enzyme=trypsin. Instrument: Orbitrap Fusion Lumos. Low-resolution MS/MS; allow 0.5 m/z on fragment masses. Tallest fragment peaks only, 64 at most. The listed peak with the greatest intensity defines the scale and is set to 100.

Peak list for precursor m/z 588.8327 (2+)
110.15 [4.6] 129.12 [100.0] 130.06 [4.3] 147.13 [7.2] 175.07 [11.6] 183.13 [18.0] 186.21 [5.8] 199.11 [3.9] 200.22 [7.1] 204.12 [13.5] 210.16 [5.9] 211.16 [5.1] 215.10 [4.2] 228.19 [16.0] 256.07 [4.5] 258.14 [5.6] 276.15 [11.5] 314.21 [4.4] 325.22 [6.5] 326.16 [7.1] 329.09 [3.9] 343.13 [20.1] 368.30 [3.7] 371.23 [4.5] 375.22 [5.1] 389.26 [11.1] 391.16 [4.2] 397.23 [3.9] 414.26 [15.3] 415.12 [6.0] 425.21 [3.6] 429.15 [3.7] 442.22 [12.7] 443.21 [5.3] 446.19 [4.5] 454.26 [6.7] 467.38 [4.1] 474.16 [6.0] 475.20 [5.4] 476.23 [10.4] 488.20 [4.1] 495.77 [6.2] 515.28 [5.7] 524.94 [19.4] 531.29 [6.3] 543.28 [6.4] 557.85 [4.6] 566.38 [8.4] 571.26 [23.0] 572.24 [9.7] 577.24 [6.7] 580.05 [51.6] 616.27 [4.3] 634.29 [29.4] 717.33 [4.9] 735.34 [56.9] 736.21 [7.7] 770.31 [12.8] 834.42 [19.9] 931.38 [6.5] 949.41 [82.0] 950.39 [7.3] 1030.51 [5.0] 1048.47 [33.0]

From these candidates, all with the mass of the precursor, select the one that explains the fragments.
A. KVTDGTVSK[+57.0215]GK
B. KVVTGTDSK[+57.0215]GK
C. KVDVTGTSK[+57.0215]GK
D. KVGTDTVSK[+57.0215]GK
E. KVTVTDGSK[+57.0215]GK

Answer: C (KVDVTGTSK[+57.0215]GK). Matched b and y ions: 13 for A, 12 for B, 19 for C, 11 for D and 14 for E.

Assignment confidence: 90%
Fragment assignments: 129.12 y1-H2O; 147.13 y1; 200.22 a2; 204.12 y2; 210.16 b2-H2O; 228.19 b2; 325.22 b3-H2O; 326.16 b3-NH3; 343.13 b3; 368.30 y7²⁺; 371.23 y3-H2O; 389.26 y3; 414.26 a4; 425.21 b4-NH3; 442.22 b4; 443.21 b4+i; 476.23 y4; 515.28 a5; 524.94 y10²⁺; 543.28 b5; 577.24 y5; 580.05 precursor-H2O²⁺; 616.27 y6-H2O; 634.29 y6; 717.33 y7-H2O; 735.34 y7; 736.21 y7+i; 770.31 b8-H2O; 834.42 y8; 931.38 y9-H2O; 949.41 y9; 950.39 y9+i; 1048.47 y10